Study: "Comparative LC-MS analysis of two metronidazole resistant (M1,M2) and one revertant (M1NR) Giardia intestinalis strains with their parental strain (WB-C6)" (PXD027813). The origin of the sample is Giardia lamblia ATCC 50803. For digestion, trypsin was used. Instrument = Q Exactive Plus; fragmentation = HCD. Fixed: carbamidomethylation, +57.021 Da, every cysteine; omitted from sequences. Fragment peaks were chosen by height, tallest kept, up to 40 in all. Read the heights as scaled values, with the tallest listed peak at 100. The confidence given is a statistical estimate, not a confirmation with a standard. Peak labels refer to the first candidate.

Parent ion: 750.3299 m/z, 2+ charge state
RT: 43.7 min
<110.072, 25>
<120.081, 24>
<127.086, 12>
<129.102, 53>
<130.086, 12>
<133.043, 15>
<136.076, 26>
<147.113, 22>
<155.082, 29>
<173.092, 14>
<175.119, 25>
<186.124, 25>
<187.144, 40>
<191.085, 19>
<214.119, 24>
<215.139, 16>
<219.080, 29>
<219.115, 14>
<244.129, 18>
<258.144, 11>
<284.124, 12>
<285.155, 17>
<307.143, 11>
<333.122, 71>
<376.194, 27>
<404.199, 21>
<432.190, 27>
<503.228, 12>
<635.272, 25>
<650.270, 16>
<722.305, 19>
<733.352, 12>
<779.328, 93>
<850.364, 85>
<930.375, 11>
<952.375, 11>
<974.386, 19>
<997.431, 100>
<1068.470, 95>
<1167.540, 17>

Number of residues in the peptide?
Number of residues: 15.

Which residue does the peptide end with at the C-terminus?
Residue: arginine (R).

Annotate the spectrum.
997.43 → y10
1068.47 → y11
779.33 → y8
850.36 → y9
333.12 → b3
219.08 → b2
376.19 → y3
432.19 → b4
186.12 → internal NV-CO
635.27 → y6
175.12 → y1
120.08 → imm F
214.12 → internal NV
404.20 → a4
191.09 → a2
722.31 → y7
1167.54 → y12
285.16 → internal NVA
503.23 → b5

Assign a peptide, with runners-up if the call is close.
SMNVAFAGSGSDSNR
Reliability: high, 99%

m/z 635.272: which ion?
m/z 635.272 is assigned as y6, that is, the last 6 residues (GSDSNR), charge 1+.

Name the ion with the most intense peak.
The identity of the m/z 997.431 peak is y10: the last 10 residues (FAGSGSDSNR), charge 1+.